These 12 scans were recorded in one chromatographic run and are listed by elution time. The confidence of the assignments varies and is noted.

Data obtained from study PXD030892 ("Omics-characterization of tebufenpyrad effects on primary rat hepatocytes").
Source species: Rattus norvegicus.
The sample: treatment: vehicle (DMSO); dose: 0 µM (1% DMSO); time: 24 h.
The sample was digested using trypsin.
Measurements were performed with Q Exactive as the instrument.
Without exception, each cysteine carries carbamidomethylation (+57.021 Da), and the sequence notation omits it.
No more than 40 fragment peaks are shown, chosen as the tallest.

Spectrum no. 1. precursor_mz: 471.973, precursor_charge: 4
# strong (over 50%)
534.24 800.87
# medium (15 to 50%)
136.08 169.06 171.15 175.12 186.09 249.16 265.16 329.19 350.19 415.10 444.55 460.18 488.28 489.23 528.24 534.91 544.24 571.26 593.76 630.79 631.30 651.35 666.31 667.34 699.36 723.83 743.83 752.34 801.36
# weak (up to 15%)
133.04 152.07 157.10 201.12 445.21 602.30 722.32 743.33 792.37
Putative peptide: no reliable match

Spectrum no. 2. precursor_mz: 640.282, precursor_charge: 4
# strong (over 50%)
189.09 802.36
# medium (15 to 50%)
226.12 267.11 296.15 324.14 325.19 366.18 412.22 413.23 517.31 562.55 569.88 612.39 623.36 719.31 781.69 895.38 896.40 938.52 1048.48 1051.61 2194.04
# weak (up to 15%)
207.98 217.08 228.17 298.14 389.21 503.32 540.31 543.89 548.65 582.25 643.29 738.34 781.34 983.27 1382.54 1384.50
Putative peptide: DTWVEHWPEAEECQDQKNQK as its M+1 isotope
Match probability: 90%
Annotation: a2 = 189.09, b2 = 217.08, y3 = 389.21, y4 = 517.31, y13^2 = 802.36, y14^2 = 895.38, y8 = 1048.48

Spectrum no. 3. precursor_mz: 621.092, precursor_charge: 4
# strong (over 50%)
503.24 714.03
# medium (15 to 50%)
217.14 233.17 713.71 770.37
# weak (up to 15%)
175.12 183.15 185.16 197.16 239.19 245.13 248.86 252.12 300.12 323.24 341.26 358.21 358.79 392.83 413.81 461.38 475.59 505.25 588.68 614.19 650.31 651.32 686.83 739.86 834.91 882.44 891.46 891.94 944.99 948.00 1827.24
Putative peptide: KLVPFLLEDTENLDRNPGRPR as its M+2 isotope
Match probability: 90%
Annotation: y1 = 175.12, b3-H2O = 323.24, b3 = 341.26, y12^3 = 475.59, y18^3 = 713.71, y14^2 = 834.91, y15-H2O^2 = 882.44, y15^2 = 891.46, y16^2 = 948.00

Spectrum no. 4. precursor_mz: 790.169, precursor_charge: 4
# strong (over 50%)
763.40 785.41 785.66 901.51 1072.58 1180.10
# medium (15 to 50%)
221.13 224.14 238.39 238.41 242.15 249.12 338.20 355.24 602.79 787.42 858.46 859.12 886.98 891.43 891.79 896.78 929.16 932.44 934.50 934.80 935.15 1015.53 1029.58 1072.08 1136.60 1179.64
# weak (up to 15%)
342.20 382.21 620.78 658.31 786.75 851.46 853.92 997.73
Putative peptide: QLLLDSQSQLEEAKSEAQ(+0.98)KQSNELALVR as its M+1 isotope
Match probability: 55%
Other candidates: QLLLDSQSQLEEAKSEAQKQSNELALVR as its M+2 isotope - 25%; other - 20%
Either deamidation, or the instrument picked a heavier isotope.
Annotation (top candidate): b2-H2O = 224.14, b2 = 242.15, b3-NH3 = 338.20, y6-NH3^2 = 342.20, b3 = 355.24, p-H2O^4 = 785.41, p-NH3^4 = 785.66, y14^2 = 787.42, y15^2 = 851.46, y16^2 = 886.98, y8 = 901.51, y25^3 = 934.80, y9 = 1029.58, y19^2 = 1072.58, y20^2 = 1136.60, y21^2 = 1180.10

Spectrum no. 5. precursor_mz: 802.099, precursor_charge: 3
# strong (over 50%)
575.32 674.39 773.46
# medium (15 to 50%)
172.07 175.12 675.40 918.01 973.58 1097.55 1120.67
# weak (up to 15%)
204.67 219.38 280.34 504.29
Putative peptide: GNLDVAKLNGDWFSIVVASNKR as its M+1 isotope
Match probability: 90%
Annotation: b2 = 172.07, y1 = 175.12, y4 = 504.29, y5 = 575.32, y6 = 674.39, y7 = 773.46, y9 = 973.58, b11 = 1097.55

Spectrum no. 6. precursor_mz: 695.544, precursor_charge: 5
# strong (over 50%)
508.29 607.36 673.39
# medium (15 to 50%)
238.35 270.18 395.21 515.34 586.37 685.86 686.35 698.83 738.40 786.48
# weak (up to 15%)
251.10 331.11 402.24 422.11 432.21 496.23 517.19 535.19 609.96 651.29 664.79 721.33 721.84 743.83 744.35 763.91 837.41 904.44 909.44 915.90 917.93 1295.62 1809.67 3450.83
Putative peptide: TDYDRYVMFHLINFKN(+0.98)GETFQLMVLYGR as its M+2 isotope
Match probability: 70%
Other candidates: TDYDRYVMFHLIN(+0.98)FKNGETFQLMVLYGR as its M+2 isotope - 15%; other - 15%
Annotation (top candidate): y3 = 395.21, y4 = 508.29, y5 = 607.36, b5 = 651.29, b10^2 = 664.79, b11^2 = 721.33, y6 = 738.40

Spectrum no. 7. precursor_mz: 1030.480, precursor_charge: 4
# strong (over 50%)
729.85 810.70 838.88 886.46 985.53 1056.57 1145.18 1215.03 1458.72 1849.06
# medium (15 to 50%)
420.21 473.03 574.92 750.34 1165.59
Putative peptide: KMLDEGVIVALGSDFNPNAYCFSMPMVMHLACVNMR as its M+1 isotope
Match probability: 55%
Other candidates: other - 45%
Annotation: y12^2 = 729.85, y6 = 750.34, y14^2 = 838.88, b8 = 886.46, b9 = 985.53, b10 = 1056.57, y20^2 = 1215.03

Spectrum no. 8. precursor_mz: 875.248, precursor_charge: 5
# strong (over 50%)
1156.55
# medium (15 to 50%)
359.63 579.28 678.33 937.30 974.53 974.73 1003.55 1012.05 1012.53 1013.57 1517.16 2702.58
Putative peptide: HPLELLASVDFHPVPSIIGINSDEYGWIIPMLHPDSTMK as its M+3 isotope
Match probability: 55%
Other candidates: other - 45%
Annotation: y6 = 678.33, b18-H2O^2 = 974.53, b19^2 = 1012.05, y10 = 1156.55

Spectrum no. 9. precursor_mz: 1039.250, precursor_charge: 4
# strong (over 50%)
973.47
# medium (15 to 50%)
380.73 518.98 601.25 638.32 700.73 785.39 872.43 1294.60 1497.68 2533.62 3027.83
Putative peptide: IKDLGYNCIQLMAIMEHAYYASFGYQVTSFFAASSR as its M+1 isotope
Match probability: 55%
Other candidates: other - 45%
Annotation: y6 = 638.32, y7 = 785.39, y8 = 872.43, y9 = 973.47

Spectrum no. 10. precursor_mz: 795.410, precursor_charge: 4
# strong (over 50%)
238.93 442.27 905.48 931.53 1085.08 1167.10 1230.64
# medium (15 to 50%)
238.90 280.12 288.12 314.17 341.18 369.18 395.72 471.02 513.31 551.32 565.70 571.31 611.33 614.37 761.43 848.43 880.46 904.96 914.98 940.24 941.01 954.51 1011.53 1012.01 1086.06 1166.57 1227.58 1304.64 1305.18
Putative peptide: ALETGVFGAYFNVLINLKDMTDDVFKEK as its M+1 isotope
Match probability: 85%
Other candidates: other - 15%
Annotation: int. ETG = 288.12, b3 = 314.17, y4 = 551.32, b6 = 571.31, y14^2 = 848.43, y7 = 880.46, y15^2 = 904.96, y16^2 = 954.51, y17^2 = 1011.53, y18^2 = 1085.08, y10 = 1227.58, y21^2 = 1230.64

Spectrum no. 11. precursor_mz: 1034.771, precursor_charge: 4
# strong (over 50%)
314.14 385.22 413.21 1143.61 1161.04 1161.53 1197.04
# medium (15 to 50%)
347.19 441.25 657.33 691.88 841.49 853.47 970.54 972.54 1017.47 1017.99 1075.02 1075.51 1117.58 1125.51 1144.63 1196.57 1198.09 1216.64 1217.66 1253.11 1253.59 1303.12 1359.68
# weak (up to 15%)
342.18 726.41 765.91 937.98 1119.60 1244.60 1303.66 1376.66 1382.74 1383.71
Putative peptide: AQNVPFPVSTLVEFVIAATDCTGQEVTDPAKCNLLAEK as its M+3 isotope
Match probability: 65%
Other candidates: AQNVPFPVSTLVEFVIAATDCTGQ(+0.98)EVTDPAKCNLLAEK as its M+2 isotope - 20%
Either deamidation, or the instrument picked a heavier isotope.
Annotation (top candidate): b3 = 314.14, int. PFP = 342.18, y3 = 347.19, a4 = 385.22, b4 = 413.21, b6 = 657.33, b8 = 853.47, y18^2 = 1017.47, y19^2 = 1075.02, y19^2 13C = 1075.51, y20^2 = 1125.51, y10 = 1143.61, y21^2 = 1161.04, y22^2 = 1196.57, y23-NH3^2 = 1244.60, y23^2 = 1253.11, y12 = 1359.68, b13 = 1382.74

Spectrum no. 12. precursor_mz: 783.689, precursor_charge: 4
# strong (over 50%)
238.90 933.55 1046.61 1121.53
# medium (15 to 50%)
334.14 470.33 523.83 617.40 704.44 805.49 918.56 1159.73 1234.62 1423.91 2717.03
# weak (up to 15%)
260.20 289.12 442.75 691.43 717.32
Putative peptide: VDIHLLELLLYVEEFDASLLTSFPLLK as its M+1 isotope
Match probability: 90%
Annotation: y2 = 260.20, y4 = 470.33, y5 = 617.40, y6 = 704.44, y7 = 805.49, y8 = 918.56, b8 = 933.55, b9 = 1046.61, b10 = 1159.73